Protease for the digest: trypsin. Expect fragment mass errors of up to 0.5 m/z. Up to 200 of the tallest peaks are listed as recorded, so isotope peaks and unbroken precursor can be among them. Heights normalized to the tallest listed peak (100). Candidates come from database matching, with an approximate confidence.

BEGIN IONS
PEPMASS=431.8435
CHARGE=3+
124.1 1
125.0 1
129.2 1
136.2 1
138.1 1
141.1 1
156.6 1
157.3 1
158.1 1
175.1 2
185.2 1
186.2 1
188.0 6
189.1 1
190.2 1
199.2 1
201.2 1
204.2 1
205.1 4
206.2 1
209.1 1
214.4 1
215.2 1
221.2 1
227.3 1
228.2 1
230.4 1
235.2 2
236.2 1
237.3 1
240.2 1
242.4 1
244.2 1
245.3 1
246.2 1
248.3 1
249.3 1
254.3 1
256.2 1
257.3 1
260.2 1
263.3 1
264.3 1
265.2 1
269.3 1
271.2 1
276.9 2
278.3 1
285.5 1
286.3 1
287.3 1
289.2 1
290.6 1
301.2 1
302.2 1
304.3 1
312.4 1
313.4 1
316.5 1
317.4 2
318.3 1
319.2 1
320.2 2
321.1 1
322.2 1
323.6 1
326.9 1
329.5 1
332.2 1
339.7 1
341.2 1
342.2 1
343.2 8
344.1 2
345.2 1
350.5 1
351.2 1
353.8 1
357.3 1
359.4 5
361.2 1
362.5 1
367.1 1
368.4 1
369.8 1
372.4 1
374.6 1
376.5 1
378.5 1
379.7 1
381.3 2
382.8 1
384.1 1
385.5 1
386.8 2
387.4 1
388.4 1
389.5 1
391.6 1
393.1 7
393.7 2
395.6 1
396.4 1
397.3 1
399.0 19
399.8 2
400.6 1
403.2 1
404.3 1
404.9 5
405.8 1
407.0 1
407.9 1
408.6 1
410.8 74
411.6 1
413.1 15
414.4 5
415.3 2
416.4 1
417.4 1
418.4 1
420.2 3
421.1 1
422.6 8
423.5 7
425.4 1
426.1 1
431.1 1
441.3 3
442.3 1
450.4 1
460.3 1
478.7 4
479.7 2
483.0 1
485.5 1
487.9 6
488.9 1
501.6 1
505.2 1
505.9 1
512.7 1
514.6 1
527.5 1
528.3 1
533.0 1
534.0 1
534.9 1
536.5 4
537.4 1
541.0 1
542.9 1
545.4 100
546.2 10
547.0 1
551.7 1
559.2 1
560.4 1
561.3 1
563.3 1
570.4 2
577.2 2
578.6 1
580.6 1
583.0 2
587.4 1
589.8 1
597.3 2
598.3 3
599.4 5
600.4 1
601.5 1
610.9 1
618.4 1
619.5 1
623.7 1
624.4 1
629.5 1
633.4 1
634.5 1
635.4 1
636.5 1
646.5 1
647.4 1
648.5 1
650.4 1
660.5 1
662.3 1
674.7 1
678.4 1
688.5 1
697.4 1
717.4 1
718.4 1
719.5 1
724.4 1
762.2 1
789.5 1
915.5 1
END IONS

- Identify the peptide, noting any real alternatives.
  GM[+15.9949]DEQFEEHR - confident

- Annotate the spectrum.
  441.3 is y_3, 359.4 is y_5++, 487.9 is y_7++, 545.4 is y_8++, 413.1 is y_9+++, 205.1 is b_2, 478.7 is y_7-H2O++, 442.3 is y_3 13C